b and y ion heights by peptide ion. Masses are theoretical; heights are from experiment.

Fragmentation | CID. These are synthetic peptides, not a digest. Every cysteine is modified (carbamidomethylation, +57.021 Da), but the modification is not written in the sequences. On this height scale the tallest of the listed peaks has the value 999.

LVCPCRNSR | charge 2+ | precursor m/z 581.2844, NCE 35
175.119 192 y1
213.160 126 b2
262.151 71 y2
346.666 18 y5++
373.190 302 b3
376.194 120 y3
395.193 273 y6++
470.243 999 b4
475.208 345 y7++
494.229 49 b8++
524.742 217 y8++
532.295 153 y4
630.274 12 b5
692.326 298 y5
786.375 91 b6
789.378 234 y6
900.418 60 b7
949.409 42 y7
987.450 245 b8

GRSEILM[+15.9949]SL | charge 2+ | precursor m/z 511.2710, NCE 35
214.130 25 b2
215.606 3 b4++
219.134 513 y2
272.148 1 b5++
301.162 6 b3
366.169 365 y3
402.208 177 b7++
430.204 67 b4
445.724 701 b8++
479.253 582 y4
482.760 6 y8++
543.289 450 b5
592.337 44 y5
656.373 621 b6
721.380 3 y6
803.408 999 b7
808.412 35 y7
890.440 142 b8

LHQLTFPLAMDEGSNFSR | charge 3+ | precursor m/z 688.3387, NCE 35
205.113 3 y3++
251.150 40 b2
262.135 168 y4++
262.151 168 y2
297.174 14 b5++
305.651 4 y5++
334.162 3 y6++
379.209 40 b3
398.683 26 y7++
409.219 243 y3
419.235 104 b7++
456.196 81 y8++
475.777 104 b8++
492.293 42 b4
511.295 635 b9++
521.717 167 y9++
523.262 324 y4
557.235 254 y10++
576.815 457 b10++
593.341 171 b5
610.294 279 y5
613.777 60 y11++
634.329 532 b11++
662.304 270 y12++
667.316 999 y6
698.850 205 b12++
727.361 259 b13++
735.838 156 y13++
740.409 403 b6
770.877 252 b14++
786.362 67 y14++
796.358 419 y7
827.898 335 b15++
837.462 23 b7
901.433 401 b16++
906.933 43 y16++
911.385 659 y8
944.949 119 b17++
950.546 237 b8
975.462 36 y17++
1021.583 365 b9
1042.426 341 y9
1113.463 130 y10
1152.623 69 b10
1226.547 21 y11
1267.650 34 b11
1323.600 12 y12
1396.693 3 b12
1453.714 1 b13
1540.746 2 b14

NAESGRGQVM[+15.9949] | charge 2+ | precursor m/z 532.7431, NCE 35
166.053 610 y1
186.087 259 b2
265.122 295 y2
315.130 225 b3
393.180 61 y3
402.162 288 b4
440.203 562 y8++
450.202 340 y4
450.220 340 b9++
459.183 54 b5
475.722 314 y9++
606.303 80 y5
663.324 302 y6
672.306 60 b7
750.356 778 y7
800.365 187 b8
879.399 241 y8
899.433 999 b9